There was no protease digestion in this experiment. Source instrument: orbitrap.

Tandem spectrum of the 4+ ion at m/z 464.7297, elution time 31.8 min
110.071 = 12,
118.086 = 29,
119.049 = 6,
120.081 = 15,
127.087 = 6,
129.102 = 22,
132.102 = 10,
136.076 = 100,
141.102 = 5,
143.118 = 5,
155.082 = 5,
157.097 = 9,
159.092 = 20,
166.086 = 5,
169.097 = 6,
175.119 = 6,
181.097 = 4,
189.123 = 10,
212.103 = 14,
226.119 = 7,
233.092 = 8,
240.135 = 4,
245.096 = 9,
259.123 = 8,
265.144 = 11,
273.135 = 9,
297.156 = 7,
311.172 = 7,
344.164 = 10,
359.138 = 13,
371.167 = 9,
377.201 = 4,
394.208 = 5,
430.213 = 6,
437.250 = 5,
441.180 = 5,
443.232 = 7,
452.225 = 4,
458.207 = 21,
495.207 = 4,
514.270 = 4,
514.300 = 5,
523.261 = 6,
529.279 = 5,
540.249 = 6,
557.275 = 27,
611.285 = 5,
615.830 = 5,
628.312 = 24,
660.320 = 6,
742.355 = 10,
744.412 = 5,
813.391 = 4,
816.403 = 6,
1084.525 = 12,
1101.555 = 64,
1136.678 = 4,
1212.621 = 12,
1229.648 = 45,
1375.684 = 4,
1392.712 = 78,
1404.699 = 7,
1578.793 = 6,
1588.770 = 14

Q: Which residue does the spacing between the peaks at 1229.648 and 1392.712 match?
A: A residue mass of 163.063, that of tyrosine (Y), matches the observed gap of 163.064.

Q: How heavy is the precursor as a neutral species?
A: The m/z less the proton mass (1.00728), all multiplied by 4, is 1854.890 Da.

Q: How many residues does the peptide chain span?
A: Peptide length = 14 residues.

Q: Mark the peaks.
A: 136.08 [imm. Y], 1392.71 [y11], 1101.56 [y9], 1229.65 [y10], 159.09 [imm. W], 1212.62 [y10-NH3], 1084.53 [y9-NH3], 110.07 [imm. H], 1578.79 [y12], 175.12 [y1], 660.32 [y5], 523.26 [y4], 1375.68 [y11-NH3], 452.23 [y3]

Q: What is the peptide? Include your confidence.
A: YNWYKGERVHANYR [near certain, 99%]

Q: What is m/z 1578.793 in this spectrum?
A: The peak at m/z 1578.793 is the ion y12, which here means the last 12 residues (WYKGERVHANYR), charge 1+.

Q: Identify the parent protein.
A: Cell adhesion molecule CEACAM7 (CEACAM7, Q14002), residues 65 to 78.

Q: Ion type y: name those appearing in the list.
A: y1, y3, y4, y5, y9, y10, y11 and y12.